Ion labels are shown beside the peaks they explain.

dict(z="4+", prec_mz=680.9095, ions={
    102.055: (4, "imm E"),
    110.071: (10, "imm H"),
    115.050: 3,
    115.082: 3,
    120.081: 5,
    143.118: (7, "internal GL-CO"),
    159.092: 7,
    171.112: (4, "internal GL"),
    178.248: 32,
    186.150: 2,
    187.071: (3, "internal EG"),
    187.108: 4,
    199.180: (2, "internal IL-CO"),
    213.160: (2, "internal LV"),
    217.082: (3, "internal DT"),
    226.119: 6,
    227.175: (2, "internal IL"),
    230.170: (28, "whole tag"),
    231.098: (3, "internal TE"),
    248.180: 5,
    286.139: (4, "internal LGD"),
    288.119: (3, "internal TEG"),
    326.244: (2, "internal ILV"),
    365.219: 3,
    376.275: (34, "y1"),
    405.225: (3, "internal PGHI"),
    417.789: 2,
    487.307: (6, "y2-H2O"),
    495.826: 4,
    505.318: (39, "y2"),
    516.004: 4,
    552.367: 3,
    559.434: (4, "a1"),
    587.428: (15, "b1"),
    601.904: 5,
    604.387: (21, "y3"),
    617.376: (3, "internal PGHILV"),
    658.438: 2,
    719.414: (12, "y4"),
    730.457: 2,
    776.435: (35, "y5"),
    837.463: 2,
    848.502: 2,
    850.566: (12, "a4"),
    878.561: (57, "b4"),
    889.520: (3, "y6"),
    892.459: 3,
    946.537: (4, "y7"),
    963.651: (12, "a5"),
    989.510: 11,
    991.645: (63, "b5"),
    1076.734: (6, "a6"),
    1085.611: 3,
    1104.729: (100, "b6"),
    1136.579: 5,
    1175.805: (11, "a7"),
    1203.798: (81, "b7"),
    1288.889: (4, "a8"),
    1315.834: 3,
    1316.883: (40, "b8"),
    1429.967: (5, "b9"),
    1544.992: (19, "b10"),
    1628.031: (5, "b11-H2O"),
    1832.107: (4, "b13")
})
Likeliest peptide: (+229.16)-K(+229.16)PGHILVLLDTEGLGDVEK(+229.16) [0.99]
Modifications: a TMT 6/10/11-plex tag on the N-terminus, a TMT 6/10/11-plex tag on K1 and a TMT 6/10/11-plex tag on K19 | Precursor error: -0.1 ppm | Matched intensity: 85% | Protein match: Guanylate-binding protein 1 (GBP1, P32455) | Residues: 88-106 | Precursor neutral mass: 2719.609 Da

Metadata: Species sampled: Homo sapiens. Experimental condition: material: secretome (cell culture supernatant). The proteins underwent trypsin digestion. Instrument = Q Exactive.